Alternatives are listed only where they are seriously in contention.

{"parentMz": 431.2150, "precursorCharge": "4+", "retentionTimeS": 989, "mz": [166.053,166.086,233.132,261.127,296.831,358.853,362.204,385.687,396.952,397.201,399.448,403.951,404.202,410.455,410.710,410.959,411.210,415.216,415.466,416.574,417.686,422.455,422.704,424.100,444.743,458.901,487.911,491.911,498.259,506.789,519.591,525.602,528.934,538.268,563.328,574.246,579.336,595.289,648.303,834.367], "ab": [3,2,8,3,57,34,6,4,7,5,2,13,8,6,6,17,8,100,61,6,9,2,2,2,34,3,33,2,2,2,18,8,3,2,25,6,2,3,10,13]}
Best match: M[+15.9949]ISGKDADTRRTAHF [high]
Modified residues: oxidation on M1
Elemental formula: C71H116N24O24S
Calculated mass: 1720.8315 Da
Precursor mass error: -0.4 ppm
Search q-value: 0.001
Measured neutral mass: 1720.831 Da
Order not shown by the fragments: G4-K5, A7-D8, T9-H14
Assigned peaks: 166.09 (y1 +F) | 444.74 (y7^2) | 296.83 (y7^3) | 358.85 (y9^3 +AD) | 595.29 (y10^2 +D) | 458.90 (y12^3 +GK) | 487.91 (y13^3 +S) | 525.60 (y14^3 +I) | 261.13 (b2 +M[+15.9949]I) | 648.30 (b6) | 834.37 (b8 +AD) | 417.69 (b8^2) | 519.59 (b14^3) | 233.13 (a2) | 415.22 (p-CH4SO^4) | 415.47 (p-CH4SO^4 isotope)

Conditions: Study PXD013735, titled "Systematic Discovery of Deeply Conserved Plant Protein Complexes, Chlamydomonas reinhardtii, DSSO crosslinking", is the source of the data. The sample was taken from Chlamydomonas reinhardtii. The sample: run type: fraction series; strain: UTEX 90; material: whole-cell native extract; treatment: DSSO crosslinking (0.5 mM, 1 hour); extract: size exclusion chromatography fraction of native extract; fraction: SEC fraction 14. Digested with chymotrypsin. Peptides were fragmented with CID and the spectra were recorded on Orbitrap Fusion Lumos.